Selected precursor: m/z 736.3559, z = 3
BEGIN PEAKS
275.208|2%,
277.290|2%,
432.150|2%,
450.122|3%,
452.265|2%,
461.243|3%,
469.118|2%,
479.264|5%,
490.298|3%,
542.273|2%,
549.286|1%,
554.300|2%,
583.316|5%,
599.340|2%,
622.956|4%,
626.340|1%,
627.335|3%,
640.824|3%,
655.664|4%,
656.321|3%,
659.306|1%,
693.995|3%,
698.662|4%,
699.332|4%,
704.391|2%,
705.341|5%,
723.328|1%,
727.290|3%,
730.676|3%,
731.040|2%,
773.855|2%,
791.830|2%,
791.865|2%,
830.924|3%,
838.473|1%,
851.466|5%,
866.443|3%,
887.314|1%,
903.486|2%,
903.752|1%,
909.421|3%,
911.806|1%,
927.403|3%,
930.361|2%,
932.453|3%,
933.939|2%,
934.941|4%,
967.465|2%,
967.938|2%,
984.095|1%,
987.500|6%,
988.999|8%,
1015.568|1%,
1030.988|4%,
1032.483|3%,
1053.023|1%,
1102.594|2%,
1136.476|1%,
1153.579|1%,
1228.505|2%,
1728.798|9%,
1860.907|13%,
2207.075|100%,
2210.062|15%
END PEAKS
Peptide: IEVHFGDEN(+0.98)GEKFSLNDKK, firm, 98%
PTMs: deamidation on N9
Molecular formula: C97H147N25O34
Calculated mass: 2206.0542 Da
Mass error: -3.8 ppm
Backbone bonds with an ion: 12 of 18
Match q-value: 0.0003
Precursor neutral mass: 2206.046 Da
Ions assigned:
2207.075	prec
1728.798	y15
851.466	y7
583.316	y10^2
479.264	b4
705.341	y12^2
1030.988	b18^2
698.662	y18^3
640.824	y11^2
461.243	b4-H2O
909.421	b16^2
927.403	b8
730.676	prec-NH3^3
1228.505	b11
599.340	y5-H2O
704.391	y6
275.208	y2
626.340	b5

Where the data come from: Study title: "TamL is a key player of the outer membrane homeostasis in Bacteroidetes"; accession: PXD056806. The sample was sourced from Flavobacterium johnsoniae. Conditions of this sample: medium: CYE medium. The sample was digested using trypsin. Instrument of acquisition: timsTOF Pro.